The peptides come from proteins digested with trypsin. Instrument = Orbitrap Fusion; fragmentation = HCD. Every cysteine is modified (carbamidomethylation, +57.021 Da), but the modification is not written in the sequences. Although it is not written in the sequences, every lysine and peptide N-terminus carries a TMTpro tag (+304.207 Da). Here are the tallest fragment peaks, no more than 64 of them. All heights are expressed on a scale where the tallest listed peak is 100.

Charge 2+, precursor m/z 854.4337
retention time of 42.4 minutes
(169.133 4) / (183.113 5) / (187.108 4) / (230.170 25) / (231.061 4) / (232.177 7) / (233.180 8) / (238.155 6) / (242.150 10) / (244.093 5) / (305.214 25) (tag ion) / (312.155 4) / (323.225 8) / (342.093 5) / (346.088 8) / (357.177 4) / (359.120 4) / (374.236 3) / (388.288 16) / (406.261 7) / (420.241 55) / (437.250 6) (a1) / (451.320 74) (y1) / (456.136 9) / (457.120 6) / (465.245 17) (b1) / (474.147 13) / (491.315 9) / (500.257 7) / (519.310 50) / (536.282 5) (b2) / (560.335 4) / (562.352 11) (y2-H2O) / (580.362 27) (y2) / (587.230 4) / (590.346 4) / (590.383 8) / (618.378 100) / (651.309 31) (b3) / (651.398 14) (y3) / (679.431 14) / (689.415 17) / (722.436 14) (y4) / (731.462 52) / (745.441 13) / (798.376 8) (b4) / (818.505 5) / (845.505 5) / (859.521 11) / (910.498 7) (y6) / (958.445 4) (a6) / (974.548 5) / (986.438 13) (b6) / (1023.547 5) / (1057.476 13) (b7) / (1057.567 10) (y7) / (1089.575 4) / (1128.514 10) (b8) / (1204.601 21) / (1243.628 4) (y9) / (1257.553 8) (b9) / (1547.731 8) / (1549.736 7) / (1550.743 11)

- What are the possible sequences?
  CADFGMAAEK (0.99)

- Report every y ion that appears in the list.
  y1, y2, y3, y4, y6, y7 and y9.

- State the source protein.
  Propionyl-CoA carboxylase beta chain, mitochondrial (Pccb, P07633), residues 92 to 101.

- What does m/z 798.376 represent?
  The m/z 798.376 peak is b4, meaning the first 4 residues (CADF), charge 1+.